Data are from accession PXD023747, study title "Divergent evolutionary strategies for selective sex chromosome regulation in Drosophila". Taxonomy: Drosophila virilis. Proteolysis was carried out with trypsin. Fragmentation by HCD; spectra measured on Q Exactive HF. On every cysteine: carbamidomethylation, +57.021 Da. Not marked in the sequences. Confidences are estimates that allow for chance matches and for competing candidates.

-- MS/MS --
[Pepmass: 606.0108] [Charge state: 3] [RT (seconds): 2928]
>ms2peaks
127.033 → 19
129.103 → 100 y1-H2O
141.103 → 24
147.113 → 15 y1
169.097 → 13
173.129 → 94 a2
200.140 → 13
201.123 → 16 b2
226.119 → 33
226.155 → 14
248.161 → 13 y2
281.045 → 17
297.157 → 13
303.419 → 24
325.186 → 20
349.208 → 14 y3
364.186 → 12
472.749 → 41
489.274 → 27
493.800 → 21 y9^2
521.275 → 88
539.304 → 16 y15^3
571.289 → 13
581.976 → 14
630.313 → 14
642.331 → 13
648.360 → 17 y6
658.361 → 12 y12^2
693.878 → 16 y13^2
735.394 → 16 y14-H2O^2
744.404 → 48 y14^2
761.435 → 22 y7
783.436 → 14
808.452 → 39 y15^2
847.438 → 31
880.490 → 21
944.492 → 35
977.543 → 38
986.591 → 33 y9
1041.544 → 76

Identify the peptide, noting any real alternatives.
TVKTAAEEPKLDLATTK
Assignment confidence: 0.90